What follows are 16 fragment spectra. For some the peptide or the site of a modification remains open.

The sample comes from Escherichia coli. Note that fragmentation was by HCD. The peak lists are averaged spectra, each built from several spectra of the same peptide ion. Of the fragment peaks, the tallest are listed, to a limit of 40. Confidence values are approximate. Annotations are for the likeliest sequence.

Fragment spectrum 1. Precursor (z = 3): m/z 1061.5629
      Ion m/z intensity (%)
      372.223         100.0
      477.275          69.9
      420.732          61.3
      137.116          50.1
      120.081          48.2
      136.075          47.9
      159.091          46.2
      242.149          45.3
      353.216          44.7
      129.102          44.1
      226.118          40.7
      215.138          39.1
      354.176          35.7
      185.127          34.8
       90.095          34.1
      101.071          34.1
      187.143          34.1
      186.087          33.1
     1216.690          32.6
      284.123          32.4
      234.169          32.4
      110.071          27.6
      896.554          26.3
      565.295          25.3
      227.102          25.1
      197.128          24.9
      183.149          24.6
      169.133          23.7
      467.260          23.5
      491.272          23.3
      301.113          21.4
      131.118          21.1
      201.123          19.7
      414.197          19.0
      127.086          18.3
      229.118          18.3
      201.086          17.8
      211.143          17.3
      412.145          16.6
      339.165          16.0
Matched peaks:
* 372.223 = y(4)
* 896.554 = y(9)
* 242.149 = b(2) +LQ
* 129.102 = y(1)-H2O
* 201.123 = y(2)-NH3
* 339.165 = b(3)-NH3
* 226.118 = internal-PGA
* 284.123 = internal-GPE
* 301.113 = internal-NAD
* 414.197 = internal-NADL
* 101.071 = immonium Q
* 120.081 = immonium F
* 159.091 = immonium W
Hits:
#1 LQNADLVVWVGPEMEAFMQKPVSKLPGAK	low, 60%

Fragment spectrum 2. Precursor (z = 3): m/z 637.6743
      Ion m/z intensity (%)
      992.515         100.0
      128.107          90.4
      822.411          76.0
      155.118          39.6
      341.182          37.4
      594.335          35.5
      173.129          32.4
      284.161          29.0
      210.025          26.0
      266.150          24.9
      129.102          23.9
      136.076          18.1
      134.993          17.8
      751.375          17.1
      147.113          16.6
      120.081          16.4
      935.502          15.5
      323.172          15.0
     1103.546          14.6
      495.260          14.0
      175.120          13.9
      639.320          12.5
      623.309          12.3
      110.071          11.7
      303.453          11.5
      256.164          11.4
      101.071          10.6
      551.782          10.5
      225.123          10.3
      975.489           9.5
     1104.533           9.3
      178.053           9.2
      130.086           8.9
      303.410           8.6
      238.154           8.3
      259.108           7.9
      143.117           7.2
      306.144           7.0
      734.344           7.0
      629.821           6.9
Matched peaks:
* 147.113 = y(1) +K
* 495.260 = y(4) +NSF
* 623.309 = y(5) +Q
* 751.375 = y(6) +Q
* 822.411 = y(7) +A
* 935.502 = y(8) +I
* 992.515 = y(9) +G
* 129.102 = y(1)-H2O
* 130.086 = y(1)-NH3
* 734.344 = y(6)-NH3
* 975.489 = y(9)-NH3
* 1103.546 = y(10)-NH3
* 551.782 = y(10)-H2O²⁺
* 173.129 = a(2)
* 101.071 = immonium Q
* 110.071 = immonium H
* 120.081 = immonium F
* 1104.533 = y(10)-NH3 iso1
Hits:
#1 LSDHPKLQGIAQQNSFK	high, 90%
Monoisotopic mass: 1910.0010 Da; Cleavages seen: 7 of 16

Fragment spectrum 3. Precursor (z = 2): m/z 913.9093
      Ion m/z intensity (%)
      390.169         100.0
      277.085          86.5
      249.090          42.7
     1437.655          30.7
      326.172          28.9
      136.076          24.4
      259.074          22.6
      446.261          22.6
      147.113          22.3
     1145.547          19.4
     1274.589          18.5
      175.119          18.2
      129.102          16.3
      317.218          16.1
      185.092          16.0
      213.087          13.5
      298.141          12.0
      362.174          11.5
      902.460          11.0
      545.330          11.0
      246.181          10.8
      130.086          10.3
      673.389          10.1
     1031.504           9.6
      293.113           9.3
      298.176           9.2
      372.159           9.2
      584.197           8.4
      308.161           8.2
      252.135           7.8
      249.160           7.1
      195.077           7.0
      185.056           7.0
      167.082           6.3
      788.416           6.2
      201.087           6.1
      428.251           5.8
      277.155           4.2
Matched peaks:
* 147.113 = y(1) +K
* 246.181 = y(2) +V
* 317.218 = y(3) +A
* 446.261 = y(4) +E
* 545.330 = y(5) +V
* 673.389 = y(6) +Q
* 788.416 = y(7) +D
* 902.460 = y(8) +N
* 1031.504 = y(9) +E
* 1145.547 = y(10) +N
* 1274.589 = y(11) +E
* 1437.655 = y(12) +Y
* 277.085 = b(2) +M[Oxidation]E
* 390.169 = b(3) +I
* 129.102 = y(1)-H2O
* 130.086 = y(1)-NH3
* 428.251 = y(4)-H2O
* 213.087 = b(2)-CH4SO
* 259.074 = b(2)-H2O
* 326.172 = b(3)-CH4SO
* 372.159 = b(3)-H2O
* 249.090 = a(2)
* 362.174 = a(3)
* 201.087 = internal-EA
* 249.160 = internal-IY-CO
* 277.155 = internal-IY
* 293.113 = internal-YE
* 136.076 = immonium Y
Hits:
#1 M[Oxidation]EIYENENDQVEAVK	very high, 99%
Monoisotopic mass: 1825.8040 Da; Cleavages seen: 13 of 14; From protein: Ancillary SecYEG translocon subunit (yfgM, P76576); Protein's organism: Escherichia coli

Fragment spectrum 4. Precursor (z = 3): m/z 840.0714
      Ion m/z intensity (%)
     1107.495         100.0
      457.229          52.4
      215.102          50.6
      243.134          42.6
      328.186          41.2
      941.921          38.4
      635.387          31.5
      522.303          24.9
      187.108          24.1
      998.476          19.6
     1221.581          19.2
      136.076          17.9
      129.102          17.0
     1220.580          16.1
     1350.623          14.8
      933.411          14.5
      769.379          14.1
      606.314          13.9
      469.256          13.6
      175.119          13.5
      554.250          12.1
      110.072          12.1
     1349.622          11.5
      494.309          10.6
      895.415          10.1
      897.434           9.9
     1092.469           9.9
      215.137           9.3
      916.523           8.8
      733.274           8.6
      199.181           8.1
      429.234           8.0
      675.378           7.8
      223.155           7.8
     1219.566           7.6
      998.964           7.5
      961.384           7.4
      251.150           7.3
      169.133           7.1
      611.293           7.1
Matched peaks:
* 175.119 = y(1) +R
* 469.256 = y(3) +FF
* 606.314 = y(4) +H
* 769.379 = y(5) +Y
* 897.434 = y(6) +Q
* 998.476 = y(7) +T
* 998.964 = y(16)²⁺
* 522.303 = b(5)
* 635.387 = b(6) +I
* 933.411 = y(15)-H2O²⁺
* 494.309 = a(5)
* 110.072 = immonium H
* 136.076 = immonium Y
Hits:
#1 LSIAHIPVTDN[Deamidated]DNETQYHFFR	low, 55%
#2 LSIAHIPVTDNDN[Deamidated]ETQYHFFR	very low, 35%
Same sequence; the site is what is uncertain.
From protein: Uncharacterized ferredoxin-like protein YdhX (ydhX, P77375); Protein's organism: Escherichia coli

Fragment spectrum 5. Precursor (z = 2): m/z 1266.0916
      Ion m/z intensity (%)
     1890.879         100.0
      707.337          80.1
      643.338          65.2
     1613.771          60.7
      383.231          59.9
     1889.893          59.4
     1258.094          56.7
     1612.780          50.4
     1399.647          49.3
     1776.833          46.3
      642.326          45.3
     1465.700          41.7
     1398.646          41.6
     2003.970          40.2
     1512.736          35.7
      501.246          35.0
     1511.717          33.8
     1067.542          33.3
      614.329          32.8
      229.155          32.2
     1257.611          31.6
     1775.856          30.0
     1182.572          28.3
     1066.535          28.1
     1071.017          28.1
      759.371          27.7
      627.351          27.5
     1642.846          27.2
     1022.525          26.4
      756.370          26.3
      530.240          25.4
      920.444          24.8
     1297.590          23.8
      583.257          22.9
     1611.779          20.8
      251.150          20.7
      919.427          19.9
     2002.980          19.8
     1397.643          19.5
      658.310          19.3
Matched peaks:
* 1067.542 = y(8)
* 1182.572 = y(9) +D
* 1297.590 = y(10) +D
* 1398.646 = y(11) +T
* 1511.717 = y(12) +L
* 1612.780 = y(13) +T
* 1775.856 = y(14) +Y
* 1889.893 = y(15) +N
* 2002.980 = y(16) +L
* 642.326 = b(5)
* 756.370 = b(6) +N
* 919.427 = b(7) +Y
* 1257.611 = parent-NH3²⁺
* 1258.094 = parent-NH3²⁺ iso1
* 1399.647 = y(11) iso1
* 1512.736 = y(12) iso1
* 1613.771 = y(13) iso1
* 1776.833 = y(14) iso1
* 1890.879 = y(15) iso1
* 2003.970 = y(16) iso1
Hits:
#1 LYDHLNYTLTDDQELIN[Deamidated]MYR	high, 85%
Monoisotopic mass: 2530.1686 Da; Cleavages seen: 9 of 19; From protein: OriC-binding nucleoid-associated protein (cnu, P64467); Protein's organism: Escherichia coli

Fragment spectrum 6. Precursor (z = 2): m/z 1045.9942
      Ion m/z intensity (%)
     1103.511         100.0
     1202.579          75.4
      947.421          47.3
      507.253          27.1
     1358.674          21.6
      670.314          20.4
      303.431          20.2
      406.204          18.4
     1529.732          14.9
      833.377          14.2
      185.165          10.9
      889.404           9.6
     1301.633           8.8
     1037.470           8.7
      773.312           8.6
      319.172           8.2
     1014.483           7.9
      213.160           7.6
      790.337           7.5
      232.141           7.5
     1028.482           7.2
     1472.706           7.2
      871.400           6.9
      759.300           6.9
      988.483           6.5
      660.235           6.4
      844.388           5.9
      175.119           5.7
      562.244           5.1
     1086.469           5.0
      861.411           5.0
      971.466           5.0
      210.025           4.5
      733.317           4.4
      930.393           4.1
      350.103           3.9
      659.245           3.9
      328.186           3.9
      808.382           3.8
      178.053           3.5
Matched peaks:
* 175.119 = y(1) +R
* 232.141 = y(2) +G
* 319.172 = y(3) +S
* 406.204 = y(4) +S
* 507.253 = y(5) +T
* 670.314 = y(6) +Y
* 833.377 = y(7) +Y
* 947.421 = y(8) +N
* 1103.511 = y(10) +GV
* 1202.579 = y(11) +V
* 1358.674 = y(13) +GV
* 1472.706 = y(14) +N
* 1529.732 = y(15) +G
* 213.160 = b(2) +LV
* 328.186 = b(3) +D
* 733.317 = b(7)
* 790.337 = b(8) +G
* 889.404 = b(9) +V
* 988.483 = b(10) +V
* 930.393 = y(8)-NH3
* 773.312 = b(8)-NH3
* 871.400 = b(9)-H2O
* 185.165 = a(2)
* 861.411 = a(9)
* 1037.470 = parent-NH3²⁺
* 350.103 = internal-DSM[Oxidation]
Hits:
#1 LVDSM[Oxidation]GNGVVGVNYYTSSGR	very high, 99%
Monoisotopic mass: 2089.9739 Da; Cleavages seen: 16 of 19

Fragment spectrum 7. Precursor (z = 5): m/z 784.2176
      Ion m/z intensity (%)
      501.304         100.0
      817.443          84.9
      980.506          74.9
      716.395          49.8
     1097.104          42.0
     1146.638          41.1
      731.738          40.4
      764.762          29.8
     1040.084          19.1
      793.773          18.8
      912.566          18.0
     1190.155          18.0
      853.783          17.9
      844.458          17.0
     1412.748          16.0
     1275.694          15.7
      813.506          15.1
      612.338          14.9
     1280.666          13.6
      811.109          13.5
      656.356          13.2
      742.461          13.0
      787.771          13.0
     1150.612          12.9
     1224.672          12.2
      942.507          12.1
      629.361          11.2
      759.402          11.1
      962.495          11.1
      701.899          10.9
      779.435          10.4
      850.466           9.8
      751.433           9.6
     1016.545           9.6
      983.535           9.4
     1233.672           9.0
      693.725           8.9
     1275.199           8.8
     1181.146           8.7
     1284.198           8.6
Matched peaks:
* 716.395 = y(7)
* 817.443 = y(8) +T
* 980.506 = y(9) +Y
* 1150.612 = y(11) +GL
* 701.899 = b(11)²⁺
* 751.433 = b(12)²⁺ +V
* 983.535 = b(16)²⁺
* 1040.084 = b(17)²⁺ +L
* 693.725 = b(17)³⁺
* 1097.104 = b(18)²⁺ +N
* 731.738 = b(18)³⁺
* 1146.638 = b(19)²⁺ +V
* 764.762 = b(19)³⁺
* 1190.155 = b(20)²⁺ +S
* 793.773 = b(20)³⁺
* 1233.672 = b(21)²⁺ +S
* 1284.198 = b(22)²⁺ +T
* 1412.748 = b(25)²⁺ +AEG
* 962.495 = y(9)-H2O
* 1181.146 = b(20)-H2O²⁺
* 1224.672 = b(21)-H2O²⁺
* 1275.199 = b(22)-H2O²⁺
* 1275.694 = b(22)-H2O²⁺ iso1
Hits:
#1 MKLQQLRYIVEVVNHNLNVSSTAEGLYTSQPGISK	high, 90%
Monoisotopic mass: 3916.0517 Da; Cleavages seen: 14 of 34; From protein: HTH-type transcriptional regulator CysB (cysB, P0A9F3); Protein's organism: Escherichia coli

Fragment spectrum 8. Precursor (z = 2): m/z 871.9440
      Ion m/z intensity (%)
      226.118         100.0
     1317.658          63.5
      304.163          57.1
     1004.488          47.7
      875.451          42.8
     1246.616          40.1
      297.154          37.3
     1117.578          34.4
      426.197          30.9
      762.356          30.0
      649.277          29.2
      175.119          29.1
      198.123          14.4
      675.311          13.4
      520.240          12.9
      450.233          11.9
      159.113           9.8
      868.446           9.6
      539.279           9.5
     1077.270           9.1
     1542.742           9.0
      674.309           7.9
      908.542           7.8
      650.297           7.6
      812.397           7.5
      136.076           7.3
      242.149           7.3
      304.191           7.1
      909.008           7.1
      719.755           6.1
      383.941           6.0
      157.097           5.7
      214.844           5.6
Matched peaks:
* 175.119 = y(1) +R
* 304.163 = y(2) +E
* 520.240 = y(4) +TD
* 649.277 = y(5) +E
* 762.356 = y(6) +L
* 875.451 = y(7) +L
* 1004.488 = y(8) +E
* 1117.578 = y(9) +L
* 1246.616 = y(10) +E
* 1317.658 = y(11) +A
* 1542.742 = y(13) +PQ
* 868.446 = b(8)
* 198.123 = internal-PQ-CO
* 226.118 = internal-PQ
* 297.154 = internal-PQA
* 426.197 = internal-PQAE
* 539.279 = internal-PQAEL
Hits:
#1 LSPQAELELLETDER	very high, 99%
Monoisotopic mass: 1741.8734 Da; Cleavages seen: 11 of 14; From protein: Der GTPase-activating protein YihI (yihI, P0A8H6); Protein's organism: Escherichia coli

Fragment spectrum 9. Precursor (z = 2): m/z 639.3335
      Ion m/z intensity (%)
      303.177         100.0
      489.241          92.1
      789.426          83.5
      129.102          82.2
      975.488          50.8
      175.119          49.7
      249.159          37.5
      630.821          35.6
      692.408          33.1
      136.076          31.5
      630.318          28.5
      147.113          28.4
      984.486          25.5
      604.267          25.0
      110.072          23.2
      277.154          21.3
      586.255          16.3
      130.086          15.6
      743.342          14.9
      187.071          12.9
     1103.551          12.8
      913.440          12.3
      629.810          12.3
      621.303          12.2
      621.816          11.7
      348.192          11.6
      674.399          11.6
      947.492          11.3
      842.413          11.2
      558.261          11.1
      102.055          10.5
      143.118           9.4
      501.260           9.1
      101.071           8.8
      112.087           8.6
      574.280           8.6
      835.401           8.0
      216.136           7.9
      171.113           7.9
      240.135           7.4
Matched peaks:
* 175.119 = y(1) +R
* 303.177 = y(2) +Q
* 489.241 = y(4) +GE
* 604.267 = y(5) +D
* 501.260 = y(9)²⁺
* 277.154 = b(2) +LY
* 348.192 = b(3) +A
* 674.399 = b(6) +AVR
* 789.426 = b(7) +D
* 975.488 = b(9) +GE
* 1103.551 = b(10) +Q
* 586.255 = y(5)-H2O
* 743.342 = y(6)-NH3
* 842.413 = y(7)-NH3
* 913.440 = y(8)-NH3
* 984.486 = y(9)-NH3
* 574.280 = y(10)-NH3²⁺
* 249.159 = a(2)
* 947.492 = a(9)
* 630.821 = parent-NH3²⁺
* 143.118 = internal-AV-CO
* 171.113 = internal-AV
* 187.071 = internal-GE
* 101.071 = immonium Q
* 102.055 = immonium E
* 112.087 = immonium R-NH3
* 136.076 = immonium Y
Hits:
#1 LYAAVRDGEQR	very high, 99%
Monoisotopic mass: 1276.6524 Da; Cleavages seen: 6 of 10; From protein: HTH-type transcriptional regulator MetR (metR, P0A9F9); Protein's organism: Escherichia coli

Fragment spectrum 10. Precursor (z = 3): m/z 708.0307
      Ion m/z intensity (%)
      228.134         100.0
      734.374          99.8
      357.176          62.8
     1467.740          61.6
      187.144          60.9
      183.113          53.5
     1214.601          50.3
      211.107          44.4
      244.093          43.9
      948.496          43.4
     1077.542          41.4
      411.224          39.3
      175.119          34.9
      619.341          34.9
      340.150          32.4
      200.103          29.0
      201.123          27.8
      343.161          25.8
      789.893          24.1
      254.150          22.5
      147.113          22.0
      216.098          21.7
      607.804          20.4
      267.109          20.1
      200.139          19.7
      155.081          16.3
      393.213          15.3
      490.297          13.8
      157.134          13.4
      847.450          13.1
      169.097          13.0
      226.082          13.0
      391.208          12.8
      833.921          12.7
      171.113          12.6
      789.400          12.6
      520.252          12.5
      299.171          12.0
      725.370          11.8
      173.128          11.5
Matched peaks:
* 175.119 = y(1) +R
* 490.297 = y(4) +LTT
* 619.341 = y(5) +E
* 734.374 = y(6) +D
* 847.450 = y(7) +L
* 948.496 = y(8) +T
* 1077.542 = y(9) +E
* 1214.601 = y(10) +H
* 607.804 = y(10)²⁺
* 1467.740 = y(13) +PGV
* 833.921 = y(15)²⁺ +AQ
* 228.134 = b(2) +LN
* 357.176 = b(3) +E
* 725.370 = y(13)-H2O²⁺
* 789.400 = y(14)-H2O²⁺
* 789.893 = y(14)-NH3²⁺
* 211.107 = b(2)-NH3
* 340.150 = b(3)-NH3
* 200.139 = a(2)
* 155.081 = internal-PG
* 171.113 = internal-VA
* 200.103 = internal-AQ
* 216.098 = internal-NE-CO
* 226.082 = internal-NE-H2O
* 244.093 = internal-NE
* 254.150 = internal-PGV
* 267.109 = internal-HE
* 299.171 = internal-VAQ
* 343.161 = internal-NEV
* 391.208 = internal-PGVH
* 520.252 = internal-PGVHE
Hits:
#1 LNEVAQPGVHETLDELTTR	very high, 99%
Monoisotopic mass: 2121.0702 Da; Cleavages seen: 12 of 18; From protein: Glutamate-1-semialdehyde 2,1-aminomutase (hemL, P23893); Protein's organism: Escherichia coli

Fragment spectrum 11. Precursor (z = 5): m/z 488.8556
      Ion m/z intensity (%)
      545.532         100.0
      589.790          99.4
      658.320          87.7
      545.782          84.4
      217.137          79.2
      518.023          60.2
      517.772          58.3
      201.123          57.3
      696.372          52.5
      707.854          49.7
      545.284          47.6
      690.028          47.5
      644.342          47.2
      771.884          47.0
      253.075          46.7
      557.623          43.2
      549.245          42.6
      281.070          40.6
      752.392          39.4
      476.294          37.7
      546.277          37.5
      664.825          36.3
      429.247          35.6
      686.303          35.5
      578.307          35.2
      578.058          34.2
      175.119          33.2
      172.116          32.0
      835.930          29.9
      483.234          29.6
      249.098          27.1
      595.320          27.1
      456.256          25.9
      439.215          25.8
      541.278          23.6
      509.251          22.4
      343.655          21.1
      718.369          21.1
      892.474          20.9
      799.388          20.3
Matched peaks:
* 175.119 = y(1) +R
* 456.256 = y(4) +PSP
* 546.277 = y(9)²⁺
* 589.790 = y(10)²⁺ +S
* 658.320 = y(11)²⁺ +H
* 439.215 = y(11)³⁺
* 707.854 = y(12)²⁺ +V
* 771.884 = y(13)²⁺ +Q
* 835.930 = y(14)²⁺ +K
* 557.623 = y(14)³⁺
* 892.474 = y(15)²⁺ +I
* 595.320 = y(15)³⁺
* 644.342 = y(16)³⁺ +F
* 690.028 = y(17)³⁺ +H
* 752.392 = b(6)-H2O
* 217.137 = a(2)
Hits:
#1 MLQHFIKQVHSNSFMRPSPR	very high, 99%
Monoisotopic mass: 2439.2416 Da; Cleavages seen: 11 of 19; From protein: Cell shape-determining protein MreB (mreB, P0A9X4); Protein's organism: Escherichia coli

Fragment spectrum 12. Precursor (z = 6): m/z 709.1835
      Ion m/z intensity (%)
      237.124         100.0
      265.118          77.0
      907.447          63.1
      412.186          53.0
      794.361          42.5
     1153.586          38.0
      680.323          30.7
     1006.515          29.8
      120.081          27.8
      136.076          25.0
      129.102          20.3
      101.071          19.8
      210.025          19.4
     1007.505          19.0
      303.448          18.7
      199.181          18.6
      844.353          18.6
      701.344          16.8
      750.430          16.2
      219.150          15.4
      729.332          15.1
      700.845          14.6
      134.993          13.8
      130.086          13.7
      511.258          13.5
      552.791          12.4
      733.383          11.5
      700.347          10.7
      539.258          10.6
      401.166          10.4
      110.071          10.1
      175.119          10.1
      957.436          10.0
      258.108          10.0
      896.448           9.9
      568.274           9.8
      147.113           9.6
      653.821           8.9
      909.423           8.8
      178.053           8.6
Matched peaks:
* 147.113 = y(1) +K
* 680.323 = y(7)
* 794.361 = y(8) +N
* 907.447 = y(9) +L
* 1006.515 = y(10) +V
* 1153.586 = y(11) +F
* 129.102 = y(1)-H2O
* 130.086 = y(1)-NH3
* 700.347 = y(13)-H2O²⁺
* 258.108 = internal-EGA
* 412.186 = internal-TYF
* 511.258 = internal-TYFV
* 101.071 = immonium Q
* 110.071 = immonium H
* 120.081 = immonium F
* 136.076 = immonium Y
* 700.845 = y(13)-H2O²⁺ iso1
* 701.344 = y(13)-H2O²⁺ iso2
* 1007.505 = y(10) iso1
Hits:
#1 M[Oxidation]GDLLIHEGAPC[Carbamidomethyl]IAQQHAAKVFN[Deamidated]ADKTYFVLNGTSSSNK	low, 60%

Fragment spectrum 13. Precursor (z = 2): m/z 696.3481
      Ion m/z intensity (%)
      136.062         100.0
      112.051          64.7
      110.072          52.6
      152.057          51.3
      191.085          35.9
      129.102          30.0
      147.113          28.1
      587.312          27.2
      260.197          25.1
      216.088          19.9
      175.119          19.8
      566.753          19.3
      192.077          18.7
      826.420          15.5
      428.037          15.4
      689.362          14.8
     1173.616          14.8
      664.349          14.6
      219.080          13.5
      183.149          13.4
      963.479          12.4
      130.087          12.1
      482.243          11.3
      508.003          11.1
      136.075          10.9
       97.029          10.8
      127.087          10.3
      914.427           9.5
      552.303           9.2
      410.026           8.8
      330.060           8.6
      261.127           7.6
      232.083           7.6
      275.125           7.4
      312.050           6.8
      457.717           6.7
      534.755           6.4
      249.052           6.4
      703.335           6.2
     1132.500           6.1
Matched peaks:
* 147.113 = y(1) +K
* 260.197 = y(2) +L
* 552.303 = y(4) +YE
* 689.362 = y(5) +H
* 826.420 = y(6) +H
* 963.479 = y(7) +H
* 482.243 = y(7)²⁺
* 1173.616 = y(9) +PI
* 587.312 = y(9)²⁺
* 219.080 = b(2) +M[Oxidation]A
* 703.335 = b(6)
* 1132.500 = b(9) +HYE
* 566.753 = b(9)²⁺
* 129.102 = y(1)-H2O
* 130.087 = y(1)-NH3
* 191.085 = a(2)
* 664.349 = parent-CH4SO²⁺
* 275.125 = internal-HH
* 110.072 = immonium H
* 136.075 = immonium Y
Hits:
#1 M[Oxidation]APIHHHYELK	very high, 99%
Monoisotopic mass: 1390.6816 Da; Cleavages seen: 7 of 10; From protein: Phospho-N-acetylmuramoyl-pentapeptide-transferase (mraY, P0A6W3); Protein's organism: Escherichia coli

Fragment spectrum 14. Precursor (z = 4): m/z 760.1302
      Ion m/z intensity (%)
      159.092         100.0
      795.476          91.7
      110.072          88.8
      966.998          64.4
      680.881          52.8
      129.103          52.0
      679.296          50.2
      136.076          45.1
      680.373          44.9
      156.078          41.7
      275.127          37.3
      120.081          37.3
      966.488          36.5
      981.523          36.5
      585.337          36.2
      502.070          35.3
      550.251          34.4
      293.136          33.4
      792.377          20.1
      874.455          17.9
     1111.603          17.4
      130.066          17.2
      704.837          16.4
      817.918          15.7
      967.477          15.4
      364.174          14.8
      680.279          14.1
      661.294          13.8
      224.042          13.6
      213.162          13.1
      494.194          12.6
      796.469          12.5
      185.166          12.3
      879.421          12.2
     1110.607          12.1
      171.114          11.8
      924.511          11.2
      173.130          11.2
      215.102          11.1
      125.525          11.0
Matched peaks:
* 156.078 = y(1) +H
* 293.136 = y(2) +H
* 364.174 = y(3) +A
* 550.251 = y(4) +W
* 679.296 = y(5) +E
* 792.377 = y(6) +I
* 879.421 = y(7) +S
* 585.337 = b(5)
* 795.476 = b(7) +PL
* 1110.607 = b(9) +WE
* 966.488 = b(16)²⁺
* 275.127 = y(2)-H2O
* 661.294 = y(5)-H2O
* 215.102 = internal-VD
* 110.072 = immonium H
* 136.076 = immonium Y
* 159.092 = immonium W
* 796.469 = b(7) iso1
* 966.998 = b(16)²⁺ iso1
Hits:
#1 LRDLSPLWEMYKQGVDLNSIEWAHH	very high, 99%
Monoisotopic mass: 3036.4916 Da; Cleavages seen: 11 of 24; From protein: Cysteine desulfurase IscS (iscS, P0A6B7); Protein's organism: Escherichia coli

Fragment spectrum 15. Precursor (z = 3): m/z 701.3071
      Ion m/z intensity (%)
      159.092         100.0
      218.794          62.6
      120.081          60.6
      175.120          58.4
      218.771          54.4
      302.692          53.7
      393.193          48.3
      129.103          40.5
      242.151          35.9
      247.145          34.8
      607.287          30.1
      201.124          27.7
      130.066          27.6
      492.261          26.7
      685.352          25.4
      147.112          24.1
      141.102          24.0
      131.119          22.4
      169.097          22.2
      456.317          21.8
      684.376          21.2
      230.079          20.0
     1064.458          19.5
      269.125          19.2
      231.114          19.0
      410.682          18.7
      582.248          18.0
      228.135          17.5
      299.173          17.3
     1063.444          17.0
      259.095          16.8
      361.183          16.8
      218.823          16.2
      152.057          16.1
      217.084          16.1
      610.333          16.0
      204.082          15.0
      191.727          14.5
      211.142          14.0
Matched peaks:
* 175.120 = y(1) +R
* 393.193 = y(3) +SM
* 492.261 = y(4) +V
* 607.287 = y(5) +D
* 242.151 = b(2) +LQ
* 299.173 = b(3) +G
* 1063.444 = y(10)-CH4SO
* 120.081 = immonium F
* 159.092 = immonium W
* 1064.458 = y(10)-CH4SO iso1
Hits:
#1 LQGQTFNWNDSGM[Oxidation]DVSMR	high, 90%
Monoisotopic mass: 2100.8993 Da; Cleavages seen: 6 of 17

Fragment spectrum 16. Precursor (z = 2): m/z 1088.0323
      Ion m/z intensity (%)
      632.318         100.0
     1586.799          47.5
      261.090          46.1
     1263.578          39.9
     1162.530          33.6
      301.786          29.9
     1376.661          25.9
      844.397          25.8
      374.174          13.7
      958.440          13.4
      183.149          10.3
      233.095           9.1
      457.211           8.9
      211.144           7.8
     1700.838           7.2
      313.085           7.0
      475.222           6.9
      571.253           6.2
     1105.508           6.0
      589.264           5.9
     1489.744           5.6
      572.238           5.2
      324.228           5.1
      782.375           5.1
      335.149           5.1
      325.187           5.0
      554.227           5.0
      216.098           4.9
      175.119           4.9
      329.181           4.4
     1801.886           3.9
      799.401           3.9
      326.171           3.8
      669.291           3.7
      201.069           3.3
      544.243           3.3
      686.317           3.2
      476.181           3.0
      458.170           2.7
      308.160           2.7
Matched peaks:
* 175.119 = y(1) +R
* 335.149 = y(2) +C[Carbamidomethyl]
* 632.318 = y(5) +PSL
* 844.397 = y(7) +PD
* 958.440 = y(8) +N
* 1105.508 = y(9) +F
* 1162.530 = y(10) +G
* 1263.578 = y(11) +T
* 1376.661 = y(12) +L
* 1489.744 = y(13) +I
* 1586.799 = y(14) +P
* 1700.838 = y(15) +N
* 1801.886 = y(16) +T
* 261.090 = b(2) +ME
* 374.174 = b(3) +I
* 475.222 = b(4) +T
* 589.264 = b(5) +N
* 686.317 = b(6) +P
* 799.401 = b(7) +I
* 457.211 = b(4)-H2O
* 571.253 = b(5)-H2O
* 572.238 = b(5)-NH3
* 669.291 = b(6)-NH3
* 782.375 = b(7)-NH3
* 233.095 = a(2)
* 183.149 = internal-PI-CO
* 211.144 = internal-PI
* 216.098 = internal-TN
* 324.228 = internal-PIL
* 325.187 = internal-NPI
* 329.181 = internal-ITN
Hits:
#1 MEITNPILTGFNPDPSLC[Carbamidomethyl]R	very high, 99%
Monoisotopic mass: 2174.0500 Da; Cleavages seen: 14 of 18; From protein: Putative beta-xylosidase (yagH, P77713); Protein's organism: Escherichia coli